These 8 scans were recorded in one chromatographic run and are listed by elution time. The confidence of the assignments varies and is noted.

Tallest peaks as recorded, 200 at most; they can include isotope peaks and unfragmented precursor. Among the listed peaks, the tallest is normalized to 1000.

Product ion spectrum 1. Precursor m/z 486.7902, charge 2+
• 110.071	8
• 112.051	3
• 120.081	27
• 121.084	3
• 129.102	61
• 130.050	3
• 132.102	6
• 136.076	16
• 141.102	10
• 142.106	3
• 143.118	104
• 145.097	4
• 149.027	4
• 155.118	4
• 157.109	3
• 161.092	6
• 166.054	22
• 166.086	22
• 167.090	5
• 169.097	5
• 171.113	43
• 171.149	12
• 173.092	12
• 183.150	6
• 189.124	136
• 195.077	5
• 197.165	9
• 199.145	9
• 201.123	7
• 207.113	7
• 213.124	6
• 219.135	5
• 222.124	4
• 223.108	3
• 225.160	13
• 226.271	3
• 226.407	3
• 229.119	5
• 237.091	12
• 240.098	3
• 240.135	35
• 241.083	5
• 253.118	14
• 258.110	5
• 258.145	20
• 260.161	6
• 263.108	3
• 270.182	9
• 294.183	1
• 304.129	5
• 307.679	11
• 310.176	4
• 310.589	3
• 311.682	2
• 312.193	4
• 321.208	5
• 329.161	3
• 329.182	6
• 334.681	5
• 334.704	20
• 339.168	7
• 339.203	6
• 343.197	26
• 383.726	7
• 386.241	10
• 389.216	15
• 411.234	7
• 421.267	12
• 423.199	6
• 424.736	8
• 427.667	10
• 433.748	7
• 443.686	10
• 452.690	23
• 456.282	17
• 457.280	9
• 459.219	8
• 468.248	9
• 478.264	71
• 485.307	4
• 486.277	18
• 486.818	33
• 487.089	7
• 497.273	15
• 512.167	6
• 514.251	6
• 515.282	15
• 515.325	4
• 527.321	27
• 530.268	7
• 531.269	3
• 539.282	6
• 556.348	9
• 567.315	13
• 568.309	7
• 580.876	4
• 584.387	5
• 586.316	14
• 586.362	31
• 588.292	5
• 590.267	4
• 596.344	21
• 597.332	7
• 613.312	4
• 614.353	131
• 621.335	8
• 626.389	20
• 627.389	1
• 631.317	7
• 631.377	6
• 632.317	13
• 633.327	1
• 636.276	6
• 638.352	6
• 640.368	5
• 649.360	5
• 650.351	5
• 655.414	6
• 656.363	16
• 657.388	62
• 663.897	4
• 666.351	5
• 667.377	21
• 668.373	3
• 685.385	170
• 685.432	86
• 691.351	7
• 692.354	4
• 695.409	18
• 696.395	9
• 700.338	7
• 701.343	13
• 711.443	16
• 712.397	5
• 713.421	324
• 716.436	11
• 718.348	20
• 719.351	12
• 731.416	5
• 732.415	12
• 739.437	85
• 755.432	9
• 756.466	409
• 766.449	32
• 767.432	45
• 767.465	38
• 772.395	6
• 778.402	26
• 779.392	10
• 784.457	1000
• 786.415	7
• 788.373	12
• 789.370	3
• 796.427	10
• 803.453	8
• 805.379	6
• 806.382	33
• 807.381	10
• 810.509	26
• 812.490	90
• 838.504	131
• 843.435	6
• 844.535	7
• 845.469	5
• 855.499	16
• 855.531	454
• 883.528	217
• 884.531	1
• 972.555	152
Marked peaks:
* 189.124 = y2 +VA
* 260.161 = y3 +A
* 258.145 = b2 +KE
* 386.241 = b3 +K
* 515.282 = b4 +E
* 614.353 = b5 +V
* 307.679 = b5(2+)
* 713.421 = b6 +V
* 784.457 = b7 +A
* 883.528 = b8 +V
* 171.113 = y2-18
* 240.135 = b2-18
* 497.273 = b4-18
* 596.344 = b5-18
* 695.409 = b6-18
* 696.395 = b6-17
* 766.449 = b7-18
* 767.432 = b7-17
* 383.726 = b7-18(2+)
* 756.466 = a7
* 855.531 = a8
* 171.149 = internal-VV-28
* 199.145 = internal-VV
* 201.123 = internal-EV-28
* 229.119 = internal-EV
* 270.182 = internal-VVA
* 456.282 = internal-KEVV
* 457.280 = internal-KEVV 13C
* 884.531 = b8 13C
Peptide matches:
1. KEKEVVAVA, probability 99%

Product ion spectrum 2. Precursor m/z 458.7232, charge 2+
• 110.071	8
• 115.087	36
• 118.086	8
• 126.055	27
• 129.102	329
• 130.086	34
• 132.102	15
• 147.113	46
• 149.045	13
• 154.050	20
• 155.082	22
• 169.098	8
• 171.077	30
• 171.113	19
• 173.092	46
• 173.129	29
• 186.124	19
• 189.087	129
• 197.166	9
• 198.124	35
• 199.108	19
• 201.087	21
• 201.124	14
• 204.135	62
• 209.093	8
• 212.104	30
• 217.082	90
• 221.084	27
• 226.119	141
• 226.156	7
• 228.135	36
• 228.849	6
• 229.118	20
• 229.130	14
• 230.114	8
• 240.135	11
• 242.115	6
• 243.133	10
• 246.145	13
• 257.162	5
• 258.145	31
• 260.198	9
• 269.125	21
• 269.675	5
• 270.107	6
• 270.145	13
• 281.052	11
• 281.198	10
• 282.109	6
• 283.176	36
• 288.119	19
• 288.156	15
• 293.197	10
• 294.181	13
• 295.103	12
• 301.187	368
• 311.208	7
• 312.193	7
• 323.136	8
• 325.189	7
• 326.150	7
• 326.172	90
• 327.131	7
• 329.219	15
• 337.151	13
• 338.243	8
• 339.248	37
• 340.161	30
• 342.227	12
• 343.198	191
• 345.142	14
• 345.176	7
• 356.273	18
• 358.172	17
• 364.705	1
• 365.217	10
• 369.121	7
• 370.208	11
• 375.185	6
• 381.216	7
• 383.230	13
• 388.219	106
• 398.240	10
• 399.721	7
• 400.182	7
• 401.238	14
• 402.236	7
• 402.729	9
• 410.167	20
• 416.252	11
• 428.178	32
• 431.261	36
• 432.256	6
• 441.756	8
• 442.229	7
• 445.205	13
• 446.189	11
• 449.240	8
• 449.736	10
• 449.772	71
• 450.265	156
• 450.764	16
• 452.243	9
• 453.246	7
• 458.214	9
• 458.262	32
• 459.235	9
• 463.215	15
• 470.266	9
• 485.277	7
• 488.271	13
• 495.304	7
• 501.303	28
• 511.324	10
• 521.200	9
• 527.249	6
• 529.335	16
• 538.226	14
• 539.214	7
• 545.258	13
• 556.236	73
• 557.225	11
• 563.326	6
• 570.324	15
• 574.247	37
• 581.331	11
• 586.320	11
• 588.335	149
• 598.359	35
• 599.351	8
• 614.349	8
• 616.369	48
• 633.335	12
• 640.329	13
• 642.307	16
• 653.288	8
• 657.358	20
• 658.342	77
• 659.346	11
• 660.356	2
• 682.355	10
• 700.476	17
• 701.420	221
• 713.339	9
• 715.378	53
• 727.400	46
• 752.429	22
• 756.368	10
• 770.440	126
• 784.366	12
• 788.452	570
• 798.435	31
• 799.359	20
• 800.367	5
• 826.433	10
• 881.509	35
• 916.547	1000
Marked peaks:
* 118.086 = y1 +V
* 246.145 = y2 +Q
* 343.198 = y3 +P
* 217.082 = b2 +SE
* 288.119 = b3 +A
* 345.142 = b4 +G
* 446.189 = b5 +T
* 574.247 = b6 +Q
* 799.359 = b8 +PQ
* 228.135 = y2-18
* 229.118 = y2-17
* 325.189 = y3-18
* 326.172 = y3-17
* 453.246 = y4-18
* 682.355 = y7-18
* 270.107 = b3-18
* 327.131 = b4-18
* 428.178 = b5-18
* 556.236 = b6-18
* 557.225 = b6-17
* 653.288 = b7-18
* 189.087 = a2
* 800.367 = b8 13C
Peptide matches:
1. SEAGTQPQV, probability 90%
Probable co-eluting peptide: KSLSLSPGK/2 at m/z 458.78, with y1 147.113, y2 204.135, y3 301.187, b3 329.219, y4 388.219, b4 416.252, y5 501.303, b5 529.335, y6 588.335, b6 616.369, y7 701.420, b8 770.440, y8 788.452

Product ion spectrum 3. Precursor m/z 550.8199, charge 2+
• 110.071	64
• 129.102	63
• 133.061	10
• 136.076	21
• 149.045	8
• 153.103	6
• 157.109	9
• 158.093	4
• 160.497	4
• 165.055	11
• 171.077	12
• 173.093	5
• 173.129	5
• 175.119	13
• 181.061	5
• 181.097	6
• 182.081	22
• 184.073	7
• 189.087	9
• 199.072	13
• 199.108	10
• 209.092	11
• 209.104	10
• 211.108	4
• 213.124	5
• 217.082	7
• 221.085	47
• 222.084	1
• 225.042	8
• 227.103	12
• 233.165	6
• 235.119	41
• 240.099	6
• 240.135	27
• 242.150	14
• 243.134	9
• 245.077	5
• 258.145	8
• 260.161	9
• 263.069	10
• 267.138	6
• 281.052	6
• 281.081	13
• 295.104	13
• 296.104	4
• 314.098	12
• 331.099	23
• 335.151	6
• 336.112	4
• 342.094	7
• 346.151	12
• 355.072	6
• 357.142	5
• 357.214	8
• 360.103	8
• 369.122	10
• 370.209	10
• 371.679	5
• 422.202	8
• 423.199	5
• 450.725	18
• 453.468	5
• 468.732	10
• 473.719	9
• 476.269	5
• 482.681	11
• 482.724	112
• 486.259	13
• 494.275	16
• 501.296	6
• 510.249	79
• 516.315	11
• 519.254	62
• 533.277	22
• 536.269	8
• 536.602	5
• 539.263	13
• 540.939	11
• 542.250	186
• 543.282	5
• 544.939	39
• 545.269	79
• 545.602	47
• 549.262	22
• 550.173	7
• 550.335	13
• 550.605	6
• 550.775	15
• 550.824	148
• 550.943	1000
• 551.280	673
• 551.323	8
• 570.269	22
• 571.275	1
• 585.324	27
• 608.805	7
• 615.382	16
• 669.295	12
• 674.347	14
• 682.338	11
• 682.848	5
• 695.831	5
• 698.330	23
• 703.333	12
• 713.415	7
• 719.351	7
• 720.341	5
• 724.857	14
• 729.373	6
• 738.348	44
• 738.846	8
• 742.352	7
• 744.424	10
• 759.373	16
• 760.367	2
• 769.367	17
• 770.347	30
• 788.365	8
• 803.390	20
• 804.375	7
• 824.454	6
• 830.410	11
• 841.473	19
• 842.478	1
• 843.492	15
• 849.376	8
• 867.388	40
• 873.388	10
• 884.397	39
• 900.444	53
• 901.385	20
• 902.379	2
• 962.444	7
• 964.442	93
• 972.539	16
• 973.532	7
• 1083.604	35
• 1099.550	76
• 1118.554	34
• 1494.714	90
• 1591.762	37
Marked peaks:
* 260.161 = y2 +QL
* 516.315 = y4 +KQ
* 615.382 = y5 +V
* 744.424 = y6 +E
* 843.492 = y7 +V
* 972.539 = y8 +E
* 258.145 = b2 +KE
* 357.214 = b3 +V
* 486.259 = b4 +E
* 585.324 = b5 +V
* 713.415 = b6 +K
* 841.473 = b7 +Q
* 242.150 = y2-18
* 243.134 = y2-17
* 370.209 = y3-18
* 240.135 = b2-18
* 235.119 = b4-17(2+)
* 824.454 = b7-17
* 476.269 = b8-18(2+)
* 842.478 = b7 13C
Peptide matches:
1. KEVEVKQQL, probability 90%

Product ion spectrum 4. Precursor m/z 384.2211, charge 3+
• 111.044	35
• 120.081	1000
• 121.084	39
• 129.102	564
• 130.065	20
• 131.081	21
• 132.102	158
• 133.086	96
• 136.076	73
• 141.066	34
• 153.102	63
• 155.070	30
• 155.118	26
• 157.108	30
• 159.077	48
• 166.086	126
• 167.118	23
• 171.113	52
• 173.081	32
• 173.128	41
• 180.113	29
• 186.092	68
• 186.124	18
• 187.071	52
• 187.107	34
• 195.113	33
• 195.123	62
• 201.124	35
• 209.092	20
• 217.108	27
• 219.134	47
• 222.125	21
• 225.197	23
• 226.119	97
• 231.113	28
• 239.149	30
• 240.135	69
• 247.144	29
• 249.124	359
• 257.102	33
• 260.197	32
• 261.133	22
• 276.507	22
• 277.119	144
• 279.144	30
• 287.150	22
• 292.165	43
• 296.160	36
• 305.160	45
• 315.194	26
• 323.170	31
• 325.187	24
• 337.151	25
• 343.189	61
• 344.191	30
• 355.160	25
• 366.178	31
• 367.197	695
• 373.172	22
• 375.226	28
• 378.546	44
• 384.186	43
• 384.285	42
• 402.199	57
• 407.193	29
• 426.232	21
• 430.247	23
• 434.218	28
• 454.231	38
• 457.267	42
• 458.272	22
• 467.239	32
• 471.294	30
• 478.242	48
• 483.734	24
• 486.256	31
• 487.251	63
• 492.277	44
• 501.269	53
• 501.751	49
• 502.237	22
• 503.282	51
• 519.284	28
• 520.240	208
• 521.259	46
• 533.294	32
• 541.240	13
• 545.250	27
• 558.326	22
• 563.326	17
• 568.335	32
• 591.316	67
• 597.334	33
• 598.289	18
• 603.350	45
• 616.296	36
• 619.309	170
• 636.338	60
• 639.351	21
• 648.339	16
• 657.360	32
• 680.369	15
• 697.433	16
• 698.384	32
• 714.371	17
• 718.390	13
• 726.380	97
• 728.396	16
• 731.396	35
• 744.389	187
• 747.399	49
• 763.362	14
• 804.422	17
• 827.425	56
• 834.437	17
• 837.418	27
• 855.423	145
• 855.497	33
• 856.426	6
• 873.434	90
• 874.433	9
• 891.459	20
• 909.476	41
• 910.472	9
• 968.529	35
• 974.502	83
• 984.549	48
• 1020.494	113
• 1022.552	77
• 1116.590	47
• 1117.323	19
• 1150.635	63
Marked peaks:
* 132.102 = y1 +L
* 260.197 = y2 +K
* 375.226 = y3 +D
* 503.282 = y4 +Q
* 731.396 = y6 +DI
* 430.247 = y7(2+) +K
* 1022.552 = y8 +Y
* 292.165 = b2 +KY
* 891.459 = b7
* 486.256 = y4-17
* 714.371 = y6-17
* 378.546 = precursor-17(3+)
* 136.076 = Imm-Y
Peptide matches:
1. KYKDIQDKL, probability 90%

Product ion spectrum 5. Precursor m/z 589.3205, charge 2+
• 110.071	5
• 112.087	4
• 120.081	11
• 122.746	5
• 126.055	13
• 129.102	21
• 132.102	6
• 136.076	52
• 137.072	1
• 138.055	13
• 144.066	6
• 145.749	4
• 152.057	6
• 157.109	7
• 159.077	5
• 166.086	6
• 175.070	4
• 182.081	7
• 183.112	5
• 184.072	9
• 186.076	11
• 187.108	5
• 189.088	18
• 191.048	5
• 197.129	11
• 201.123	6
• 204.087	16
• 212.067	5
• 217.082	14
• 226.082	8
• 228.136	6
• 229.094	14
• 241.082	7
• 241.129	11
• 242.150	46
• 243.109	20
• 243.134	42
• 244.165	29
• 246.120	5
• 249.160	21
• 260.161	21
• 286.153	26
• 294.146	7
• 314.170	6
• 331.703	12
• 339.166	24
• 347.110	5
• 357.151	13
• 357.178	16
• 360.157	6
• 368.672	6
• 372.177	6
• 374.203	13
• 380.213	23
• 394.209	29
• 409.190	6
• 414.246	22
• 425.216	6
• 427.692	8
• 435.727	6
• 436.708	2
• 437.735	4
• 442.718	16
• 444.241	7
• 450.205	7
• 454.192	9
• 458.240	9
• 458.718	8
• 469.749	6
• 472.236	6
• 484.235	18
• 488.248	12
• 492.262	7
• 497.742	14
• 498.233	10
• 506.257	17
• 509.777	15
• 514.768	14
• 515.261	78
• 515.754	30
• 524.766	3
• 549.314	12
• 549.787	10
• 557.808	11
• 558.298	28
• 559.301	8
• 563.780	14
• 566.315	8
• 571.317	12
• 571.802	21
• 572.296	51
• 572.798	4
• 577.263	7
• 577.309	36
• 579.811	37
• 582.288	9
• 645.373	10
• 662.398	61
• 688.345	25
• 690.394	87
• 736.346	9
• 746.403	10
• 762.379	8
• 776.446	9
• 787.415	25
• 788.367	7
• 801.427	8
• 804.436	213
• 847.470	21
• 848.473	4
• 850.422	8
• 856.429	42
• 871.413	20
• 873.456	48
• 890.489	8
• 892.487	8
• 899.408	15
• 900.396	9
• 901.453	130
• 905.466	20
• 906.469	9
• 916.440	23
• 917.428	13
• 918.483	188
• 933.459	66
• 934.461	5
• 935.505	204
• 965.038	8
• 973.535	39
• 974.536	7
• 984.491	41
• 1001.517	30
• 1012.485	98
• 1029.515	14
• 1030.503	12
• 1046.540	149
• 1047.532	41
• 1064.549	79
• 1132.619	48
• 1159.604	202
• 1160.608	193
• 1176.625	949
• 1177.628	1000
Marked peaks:
* 132.102 = y1 +L
* 260.161 = y2 +Q
* 374.203 = y3 +N
* 488.248 = y4 +N
* 892.487 = y7 +KYI
* 286.153 = b2 +RE
* 414.246 = b3 +K
* 577.309 = b4 +Y
* 690.394 = b5 +I
* 804.436 = b6 +N
* 918.483 = b7 +N
* 1046.540 = b8 +Q
* 242.150 = y2-18
* 243.134 = y2-17
* 357.178 = y3-17
* 787.415 = b6-17
* 394.209 = b6-17(2+)
* 901.453 = b7-17
* 1029.515 = b8-17
* 514.768 = b8-18(2+)
* 515.261 = b8-17(2+)
* 549.314 = a4
* 662.398 = a5
* 776.446 = a6
* 890.489 = a7
* 1177.628 = precursor
* 357.151 = internal-NNQ
* 112.087 = Imm-R-17
* 136.076 = Imm-Y
Peptide matches:
1. REKYINNQL, probability 99%

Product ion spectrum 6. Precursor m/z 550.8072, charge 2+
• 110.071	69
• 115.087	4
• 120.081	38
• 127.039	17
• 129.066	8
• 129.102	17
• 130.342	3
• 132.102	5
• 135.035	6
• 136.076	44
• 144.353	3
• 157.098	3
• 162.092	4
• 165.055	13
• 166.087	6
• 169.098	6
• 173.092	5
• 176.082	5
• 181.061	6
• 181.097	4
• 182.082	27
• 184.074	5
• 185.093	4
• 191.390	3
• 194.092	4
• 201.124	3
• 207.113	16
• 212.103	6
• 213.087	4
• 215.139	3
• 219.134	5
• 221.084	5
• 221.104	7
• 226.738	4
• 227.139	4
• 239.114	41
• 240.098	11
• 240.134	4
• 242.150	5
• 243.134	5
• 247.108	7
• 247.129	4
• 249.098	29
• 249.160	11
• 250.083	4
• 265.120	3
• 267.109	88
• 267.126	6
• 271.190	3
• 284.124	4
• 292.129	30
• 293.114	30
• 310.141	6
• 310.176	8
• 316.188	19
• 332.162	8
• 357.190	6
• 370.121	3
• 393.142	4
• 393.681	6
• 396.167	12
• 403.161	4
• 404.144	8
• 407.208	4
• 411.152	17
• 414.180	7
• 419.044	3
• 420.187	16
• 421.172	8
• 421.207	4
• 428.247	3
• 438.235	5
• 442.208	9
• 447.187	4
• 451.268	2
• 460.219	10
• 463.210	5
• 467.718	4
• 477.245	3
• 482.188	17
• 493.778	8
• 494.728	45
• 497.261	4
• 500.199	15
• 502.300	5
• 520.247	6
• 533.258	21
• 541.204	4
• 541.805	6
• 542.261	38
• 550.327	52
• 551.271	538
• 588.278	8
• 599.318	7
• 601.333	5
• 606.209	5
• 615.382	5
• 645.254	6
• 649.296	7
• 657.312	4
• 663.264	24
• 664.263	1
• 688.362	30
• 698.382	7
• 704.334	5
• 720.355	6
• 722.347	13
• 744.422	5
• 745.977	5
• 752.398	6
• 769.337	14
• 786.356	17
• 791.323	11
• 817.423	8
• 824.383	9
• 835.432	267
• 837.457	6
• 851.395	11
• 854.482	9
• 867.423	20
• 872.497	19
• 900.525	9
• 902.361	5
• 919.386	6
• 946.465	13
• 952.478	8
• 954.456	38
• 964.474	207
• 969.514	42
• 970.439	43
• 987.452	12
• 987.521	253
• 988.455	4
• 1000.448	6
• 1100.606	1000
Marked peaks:
* 132.102 = y1 +I
* 247.129 = y2 +D
* 502.300 = y4 +VR
* 615.382 = y5 +I
* 744.422 = y6 +E
* 900.525 = y7 +R
* 357.190 = b3 +AER
* 599.318 = b5 +EI
* 698.382 = b6 +V
* 854.482 = b7 +R
* 969.514 = b8 +D
* 837.457 = b7-17
* 952.478 = b8-17
* 173.092 = a2
* 541.805 = precursor-18(2+)
* 1100.606 = precursor
Peptide matches:
1. AEREIVRDI, probability 60%
2. another sequence or form, probability 40%
Probable co-eluting peptide: HEFSREPSL/2 at m/z 551.27, with y2 219.134, b2 267.109, y3 316.188, b3 414.180, y5 601.333, b5 657.312, y6 688.362, b6 786.356, y7 835.432, y8 964.474, b8 970.439

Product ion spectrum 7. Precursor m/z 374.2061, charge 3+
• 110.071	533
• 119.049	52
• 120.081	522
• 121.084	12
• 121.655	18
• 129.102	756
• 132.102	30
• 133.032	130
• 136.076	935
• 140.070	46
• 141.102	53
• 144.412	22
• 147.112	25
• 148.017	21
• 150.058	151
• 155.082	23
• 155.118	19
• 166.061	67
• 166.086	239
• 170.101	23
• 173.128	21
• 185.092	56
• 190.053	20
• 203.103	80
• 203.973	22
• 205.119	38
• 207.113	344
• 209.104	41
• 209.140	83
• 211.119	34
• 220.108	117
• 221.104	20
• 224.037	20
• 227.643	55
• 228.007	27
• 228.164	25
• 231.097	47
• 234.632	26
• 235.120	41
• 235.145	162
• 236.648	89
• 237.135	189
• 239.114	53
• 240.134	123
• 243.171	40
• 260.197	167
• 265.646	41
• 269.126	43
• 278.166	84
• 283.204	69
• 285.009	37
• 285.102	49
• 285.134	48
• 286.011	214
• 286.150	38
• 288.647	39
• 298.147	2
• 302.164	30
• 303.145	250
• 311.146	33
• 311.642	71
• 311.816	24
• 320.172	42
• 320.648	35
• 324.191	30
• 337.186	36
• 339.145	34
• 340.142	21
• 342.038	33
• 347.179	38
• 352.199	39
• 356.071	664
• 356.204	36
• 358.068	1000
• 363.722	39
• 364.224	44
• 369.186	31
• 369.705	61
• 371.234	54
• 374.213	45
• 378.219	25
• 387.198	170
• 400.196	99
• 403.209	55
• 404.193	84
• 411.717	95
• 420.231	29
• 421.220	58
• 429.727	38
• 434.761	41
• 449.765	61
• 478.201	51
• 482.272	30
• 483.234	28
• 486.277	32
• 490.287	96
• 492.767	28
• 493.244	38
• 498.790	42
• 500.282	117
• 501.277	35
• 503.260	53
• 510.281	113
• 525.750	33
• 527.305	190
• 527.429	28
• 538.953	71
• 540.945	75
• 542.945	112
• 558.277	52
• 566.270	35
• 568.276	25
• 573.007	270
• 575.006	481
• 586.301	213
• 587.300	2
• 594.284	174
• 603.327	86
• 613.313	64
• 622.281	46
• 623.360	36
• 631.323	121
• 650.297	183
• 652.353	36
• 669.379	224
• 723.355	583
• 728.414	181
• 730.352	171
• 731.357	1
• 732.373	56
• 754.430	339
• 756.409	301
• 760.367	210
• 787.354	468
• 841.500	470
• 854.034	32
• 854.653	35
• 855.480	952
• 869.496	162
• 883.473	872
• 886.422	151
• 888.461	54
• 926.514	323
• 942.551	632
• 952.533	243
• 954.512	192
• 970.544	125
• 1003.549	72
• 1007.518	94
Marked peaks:
* 132.102 = y1 +L
* 260.197 = y2 +K
* 490.287 = y4 +TE
* 510.281 = y8(2+)
* 231.097 = b2 +TE
* 387.198 = b3 +R
* 500.282 = b4 +I
* 631.323 = b5 +M
* 732.373 = b6 +T
* 243.171 = y2-17
* 237.135 = y4-17(2+)
* 302.164 = y5-18(2+)
* 501.277 = y8-18(2+)
* 369.186 = b3-18
* 482.272 = b4-18
* 613.313 = b5-18
* 203.103 = a2
* 603.327 = a5
Peptide matches:
1. TERIMTEKL, probability 90%
Probable co-eluting peptide: AYVHM[Oxidation]VTHF/3 at m/z 374.18, with y1 166.086, y2 303.145, y3 404.193, y4 503.260, y5 650.297, y6 787.354, y7 886.422

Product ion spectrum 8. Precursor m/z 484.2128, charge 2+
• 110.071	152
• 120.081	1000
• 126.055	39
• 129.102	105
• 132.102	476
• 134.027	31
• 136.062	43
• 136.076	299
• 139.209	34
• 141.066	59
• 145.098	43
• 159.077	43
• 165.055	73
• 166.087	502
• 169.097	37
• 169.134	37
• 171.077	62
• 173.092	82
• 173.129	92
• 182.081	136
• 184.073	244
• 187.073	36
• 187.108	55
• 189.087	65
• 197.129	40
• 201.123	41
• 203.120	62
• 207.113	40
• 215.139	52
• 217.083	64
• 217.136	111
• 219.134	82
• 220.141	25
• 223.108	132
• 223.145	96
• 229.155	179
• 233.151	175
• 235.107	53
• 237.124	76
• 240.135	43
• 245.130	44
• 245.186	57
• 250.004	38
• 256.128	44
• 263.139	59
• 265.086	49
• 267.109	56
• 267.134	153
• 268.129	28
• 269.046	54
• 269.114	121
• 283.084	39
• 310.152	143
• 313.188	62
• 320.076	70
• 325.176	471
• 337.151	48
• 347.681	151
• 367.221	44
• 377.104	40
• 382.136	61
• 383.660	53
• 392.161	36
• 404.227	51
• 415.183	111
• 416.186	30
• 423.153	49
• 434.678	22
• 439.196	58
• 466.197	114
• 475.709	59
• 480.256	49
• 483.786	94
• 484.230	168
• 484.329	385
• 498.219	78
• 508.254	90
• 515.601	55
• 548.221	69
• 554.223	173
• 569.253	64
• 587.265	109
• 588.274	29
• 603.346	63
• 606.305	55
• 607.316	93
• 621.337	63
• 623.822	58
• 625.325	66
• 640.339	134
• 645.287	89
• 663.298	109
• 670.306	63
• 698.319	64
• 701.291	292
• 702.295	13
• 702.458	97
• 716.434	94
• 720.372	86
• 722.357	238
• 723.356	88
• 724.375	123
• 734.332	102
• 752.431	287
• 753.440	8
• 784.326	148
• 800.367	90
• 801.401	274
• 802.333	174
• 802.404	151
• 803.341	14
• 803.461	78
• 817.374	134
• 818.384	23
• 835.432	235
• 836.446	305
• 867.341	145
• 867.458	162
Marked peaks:
* 166.087 = y1 +F
* 267.134 = y2 +T
* 173.092 = b2 +TA
* 310.152 = b3 +H
* 439.196 = b4 +E
* 554.223 = b5 +D
* 701.291 = b6 +F
* 802.333 = b7 +T
* 784.326 = b7-18
* 145.098 = a2
* 382.136 = internal-HED
* 110.071 = Imm-H
* 120.081 = Imm-F
* 702.295 = b6 13C
* 803.341 = b7 13C
Peptide matches:
1. TAHEDFTF, probability 99%

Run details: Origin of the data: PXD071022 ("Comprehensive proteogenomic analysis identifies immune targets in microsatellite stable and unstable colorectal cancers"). Taxon: Homo sapiens. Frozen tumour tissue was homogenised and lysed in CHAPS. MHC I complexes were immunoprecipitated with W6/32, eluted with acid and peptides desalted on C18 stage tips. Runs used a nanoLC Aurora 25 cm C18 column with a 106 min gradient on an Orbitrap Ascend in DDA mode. Sample conditions: material: primary tumor tissue (large intestine); clinical group: colorectal adenocarcinoma; extract: HLA class I peptides (W6/32 immunoprecipitation). Keep in mind that nobody digested this sample with a protease before measuring it. Measured on Orbitrap Ascend.